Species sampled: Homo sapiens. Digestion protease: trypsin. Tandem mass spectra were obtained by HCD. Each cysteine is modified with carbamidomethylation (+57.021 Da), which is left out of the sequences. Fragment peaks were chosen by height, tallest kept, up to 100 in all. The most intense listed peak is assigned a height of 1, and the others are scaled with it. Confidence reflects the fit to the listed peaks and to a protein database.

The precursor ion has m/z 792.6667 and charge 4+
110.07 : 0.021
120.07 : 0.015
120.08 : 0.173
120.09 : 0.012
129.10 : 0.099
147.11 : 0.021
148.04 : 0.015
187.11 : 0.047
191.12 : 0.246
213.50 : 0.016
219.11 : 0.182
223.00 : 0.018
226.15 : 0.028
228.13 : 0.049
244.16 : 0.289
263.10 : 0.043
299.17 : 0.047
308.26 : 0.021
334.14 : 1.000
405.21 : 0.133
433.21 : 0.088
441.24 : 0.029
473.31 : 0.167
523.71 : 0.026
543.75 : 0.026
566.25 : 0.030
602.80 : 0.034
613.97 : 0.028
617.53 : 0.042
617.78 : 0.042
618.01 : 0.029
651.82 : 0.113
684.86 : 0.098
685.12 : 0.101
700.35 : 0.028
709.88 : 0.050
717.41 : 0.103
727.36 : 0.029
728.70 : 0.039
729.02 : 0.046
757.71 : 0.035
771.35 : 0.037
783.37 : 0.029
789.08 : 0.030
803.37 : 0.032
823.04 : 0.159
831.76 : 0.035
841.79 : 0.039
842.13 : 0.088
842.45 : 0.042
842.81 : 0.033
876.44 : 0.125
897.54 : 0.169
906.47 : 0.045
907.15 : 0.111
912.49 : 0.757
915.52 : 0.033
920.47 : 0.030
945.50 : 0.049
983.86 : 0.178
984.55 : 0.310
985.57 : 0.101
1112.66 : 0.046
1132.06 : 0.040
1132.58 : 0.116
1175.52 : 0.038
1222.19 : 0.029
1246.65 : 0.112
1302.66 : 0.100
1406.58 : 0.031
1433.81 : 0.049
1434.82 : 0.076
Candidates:
1) AFDVPDAEAREHPTVVPSHKSPVLDTKPK (strong)
Modified residues: none
Formula: C141H223N39O44
Error: -1.1 ppm
Share of listed intensity explained: 60%
Bond coverage: 12 of 28
From protein: Chloride channel CLIC-like protein 1 (CLCC1, Q96S66)
Residues: 444-472
Taxon: Homo sapiens
Matched peaks:
147.11	y1
244.16	y2
473.31	y4
897.54	y8
1112.66	y10
1433.81	y13
717.41	y13²⁺
915.52	y17²⁺
841.79	y23³⁺
912.49	y25³⁺
945.50	y26³⁺
983.86	y27³⁺
219.11	b2
334.14	b3
433.21	b4
728.70	b20³⁺
757.71	b21³⁺
129.10	y1-H2O
226.15	y2-H2O
191.12	a2
405.21	a4
263.10	int FD
110.07	imm. H
120.08	imm. F
1434.82	y13 iso1